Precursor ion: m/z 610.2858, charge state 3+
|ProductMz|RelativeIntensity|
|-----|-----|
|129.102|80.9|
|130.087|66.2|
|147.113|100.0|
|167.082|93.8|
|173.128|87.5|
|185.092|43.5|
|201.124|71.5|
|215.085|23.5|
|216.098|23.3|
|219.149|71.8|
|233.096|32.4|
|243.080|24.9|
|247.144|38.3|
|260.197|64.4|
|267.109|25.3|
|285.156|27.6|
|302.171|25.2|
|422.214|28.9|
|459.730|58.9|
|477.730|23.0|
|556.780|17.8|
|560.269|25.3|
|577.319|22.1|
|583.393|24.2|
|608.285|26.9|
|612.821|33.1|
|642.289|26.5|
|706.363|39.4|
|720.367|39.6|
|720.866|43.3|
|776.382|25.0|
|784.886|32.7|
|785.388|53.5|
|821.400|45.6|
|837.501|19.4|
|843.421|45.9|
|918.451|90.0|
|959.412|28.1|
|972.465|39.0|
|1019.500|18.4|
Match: EMESQLADRHEENLK (confidence 90%)
Mods: none | Elemental formula: C74H121N23O29S | Mass error: -3.6 ppm | Cleavages seen: 5 of 14 | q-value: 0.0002 | Protein: Complement C3-like (LOC115576905, A0A671YCL8) | Position in protein: 721-735
What each peak is: y1 at 147.113, y2 at 260.197, y10++ at 612.821, y12++ at 720.367, y13++ at 784.886, y1-H2O at 129.102, y1-NH3 at 130.087, b2-H2O at 243.080, a2 at 233.096, y12++ isotope at 720.866, y13++ isotope at 785.388

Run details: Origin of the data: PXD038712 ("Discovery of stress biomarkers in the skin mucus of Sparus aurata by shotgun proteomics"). Sampled organism(s): Sparus aurata. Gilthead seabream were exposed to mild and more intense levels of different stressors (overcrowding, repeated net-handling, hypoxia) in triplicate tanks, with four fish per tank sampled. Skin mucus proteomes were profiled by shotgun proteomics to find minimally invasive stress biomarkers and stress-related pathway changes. Sample conditions: material: skin mucus; treatment: hypoxia. The peptides come from proteins digested with trypsin. The instrument was Q Exactive.